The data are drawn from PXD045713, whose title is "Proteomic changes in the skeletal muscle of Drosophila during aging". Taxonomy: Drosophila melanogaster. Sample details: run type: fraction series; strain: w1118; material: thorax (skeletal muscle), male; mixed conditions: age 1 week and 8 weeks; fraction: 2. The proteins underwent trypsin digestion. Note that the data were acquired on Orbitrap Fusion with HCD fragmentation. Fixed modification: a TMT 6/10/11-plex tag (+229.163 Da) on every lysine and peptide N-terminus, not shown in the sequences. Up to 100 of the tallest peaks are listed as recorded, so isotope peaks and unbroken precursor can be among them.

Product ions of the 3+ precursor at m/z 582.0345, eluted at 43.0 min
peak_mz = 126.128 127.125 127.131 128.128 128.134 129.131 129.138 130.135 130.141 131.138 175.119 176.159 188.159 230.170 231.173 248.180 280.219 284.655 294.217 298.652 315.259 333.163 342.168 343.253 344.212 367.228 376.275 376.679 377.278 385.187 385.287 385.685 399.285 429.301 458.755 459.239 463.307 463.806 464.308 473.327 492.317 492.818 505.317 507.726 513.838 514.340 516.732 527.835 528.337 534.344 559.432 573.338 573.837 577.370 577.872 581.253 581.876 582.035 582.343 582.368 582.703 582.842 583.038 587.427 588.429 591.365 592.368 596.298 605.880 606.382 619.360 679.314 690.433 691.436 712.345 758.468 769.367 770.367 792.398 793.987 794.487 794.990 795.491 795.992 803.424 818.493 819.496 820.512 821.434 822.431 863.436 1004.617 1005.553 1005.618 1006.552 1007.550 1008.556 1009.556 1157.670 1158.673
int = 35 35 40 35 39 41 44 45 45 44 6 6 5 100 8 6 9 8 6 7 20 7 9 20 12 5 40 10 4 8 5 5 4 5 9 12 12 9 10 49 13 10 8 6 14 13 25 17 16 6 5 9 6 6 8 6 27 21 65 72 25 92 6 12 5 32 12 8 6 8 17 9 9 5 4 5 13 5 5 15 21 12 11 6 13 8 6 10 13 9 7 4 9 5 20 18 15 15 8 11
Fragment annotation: y(1) 376.28 | y(2) 463.31 | y(3) 534.34 | y(4) 591.37 | y(5) 690.43 | y(7) 818.49 | y(10) 1157.67 | b(1) 587.43 | b(1)(2+) 294.22 | b(3)(2+) 399.29 | b(5)(2+) 492.32 | b(6)(2+) 527.84 | b(7)(2+) 577.37 | b(8)(2+) 605.88 | a(1) 559.43 | precursor(3+) 582.04 | intact tag 230.17 | reporter 126.13 | reporter 127.13 | reporter 127.13 | reporter 128.13 | reporter 128.13 | reporter 129.13 | reporter 129.14 | reporter 130.14 | reporter 130.14 | reporter 131.14 | intact tag+i 231.17 | y(1)+i 377.28 | b(5)(2+)+i 492.82 | b(6)(2+)+i 528.34 | b(7)(2+)+i 577.87 | b(1)+i 588.43 | y(4)+i 592.37 | b(8)(2+)+i 606.38 | y(5)+i 691.44 | y(7)+i 819.50
Assignment: KPLEGAVGASK 0.99
Calculated mass: 1743.0863 Da | Error: -2.7 ppm | Intensity explained: 47% | Bonds covered: 9 of 10 | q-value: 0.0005 | Protein match: Uncharacterized protein, isoform B (Dmel\CG10600, B7YZX6) | Organism: Drosophila melanogaster | Neutral mass: 1743.082 Da | Order not fixed by the main ion series: P2-L3